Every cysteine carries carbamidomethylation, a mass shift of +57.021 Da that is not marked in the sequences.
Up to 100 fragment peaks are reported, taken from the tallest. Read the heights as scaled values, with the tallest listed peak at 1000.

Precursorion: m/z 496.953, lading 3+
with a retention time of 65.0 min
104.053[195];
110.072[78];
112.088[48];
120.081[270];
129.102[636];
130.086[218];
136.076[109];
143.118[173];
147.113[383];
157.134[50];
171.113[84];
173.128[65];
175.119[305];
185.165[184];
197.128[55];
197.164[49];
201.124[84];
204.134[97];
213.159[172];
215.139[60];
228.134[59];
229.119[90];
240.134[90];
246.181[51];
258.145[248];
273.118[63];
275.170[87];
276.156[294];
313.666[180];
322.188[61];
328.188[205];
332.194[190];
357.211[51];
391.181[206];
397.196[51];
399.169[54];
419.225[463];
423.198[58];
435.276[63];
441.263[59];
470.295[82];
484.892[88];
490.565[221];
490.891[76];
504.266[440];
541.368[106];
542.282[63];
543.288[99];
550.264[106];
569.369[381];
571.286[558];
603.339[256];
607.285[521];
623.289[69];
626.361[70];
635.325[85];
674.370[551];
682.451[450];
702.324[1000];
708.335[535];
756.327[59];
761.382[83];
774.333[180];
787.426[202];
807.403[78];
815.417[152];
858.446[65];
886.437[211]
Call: KIDLVIVTGMSGAGK
P(correct): 99%
Formula: C65H117N17O20S; Calculated monoisotopic mass: 1487.8382 Da; Intensity explained: 40%; Bonds covered: 12 of 14; Neutral mass: 1487.837 Da; Order taken from the database: K1-D3
Ion assignments: 129.102 [y1-H2O], 708.335 [y8], 607.285 [y7], 419.225 [y5], 682.451 [b6], 147.113 [y1], 569.369 [b5], 258.145 [y3-NH3], 130.086 [y1-NH3], 328.188 [int(DLV)], 104.053 [immonium M], 332.194 [y4], 550.264 [y6], 541.368 [a5], 204.134 [y2], 275.170 [y3], 470.295 [b4], 807.403 [y9], 273.118 [int(SGAG)], 357.211 [b3]

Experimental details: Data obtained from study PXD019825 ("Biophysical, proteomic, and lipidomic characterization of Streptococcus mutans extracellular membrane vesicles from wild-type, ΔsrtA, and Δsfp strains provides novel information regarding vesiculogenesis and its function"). Organism(s): Streptococcus mutans serotype C. Sample conditions: material: cytoplasmic membrane; medium: Terleckyj defined medium; genotype: sfp deletion. Digestion protease: trypsin. Measured on Q Exactive HF.